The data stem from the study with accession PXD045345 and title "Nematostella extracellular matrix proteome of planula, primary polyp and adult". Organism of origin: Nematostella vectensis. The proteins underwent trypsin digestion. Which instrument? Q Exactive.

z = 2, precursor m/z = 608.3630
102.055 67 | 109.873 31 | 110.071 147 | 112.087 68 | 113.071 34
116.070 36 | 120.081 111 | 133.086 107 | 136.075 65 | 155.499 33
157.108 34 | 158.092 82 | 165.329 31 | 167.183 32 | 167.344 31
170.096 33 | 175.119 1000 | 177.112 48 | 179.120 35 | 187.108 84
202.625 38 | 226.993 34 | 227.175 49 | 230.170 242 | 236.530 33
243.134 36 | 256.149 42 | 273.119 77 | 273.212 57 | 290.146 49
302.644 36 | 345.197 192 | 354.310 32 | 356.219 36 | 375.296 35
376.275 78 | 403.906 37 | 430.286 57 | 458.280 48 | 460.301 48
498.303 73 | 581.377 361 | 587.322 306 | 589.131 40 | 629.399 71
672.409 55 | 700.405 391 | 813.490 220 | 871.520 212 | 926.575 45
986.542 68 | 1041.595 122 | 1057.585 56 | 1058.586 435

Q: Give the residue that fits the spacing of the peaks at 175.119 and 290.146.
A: Taking the difference yields 115.027, in agreement with aspartate (D), residue mass 115.027.

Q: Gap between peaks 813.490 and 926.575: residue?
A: They sit 113.085 apart, and that matches leucine or isoleucine (L/I) (residue mass 113.084).

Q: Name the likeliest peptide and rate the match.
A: (tmt)-DIEIIIDR
Certainty: firm
Not ruled out: none

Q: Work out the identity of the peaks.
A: {"imm. E": 102.055, "imm. R-17": 112.087, "y1-18": 157.108, "y1-17": 158.092, "y1": 175.119, "int II": 227.175, "whole tag": 230.170, "int IE": 243.134, "y2-17": 273.119, "y2": 290.146, "b1": 345.197, "int IEI": 356.219, "a2": 430.286, "b2": 458.280, "y4-18": 498.303, "b3": 587.322, "y5": 629.399, "a4": 672.409, "b4": 700.405, "b5": 813.490, "y7": 871.520, "b6": 926.575, "b7": 1041.595}

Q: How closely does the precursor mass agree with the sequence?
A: Since the calculated m/z is 608.3609, the error works out to +3.4 ppm.

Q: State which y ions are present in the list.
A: y1, y2, y5 and y7.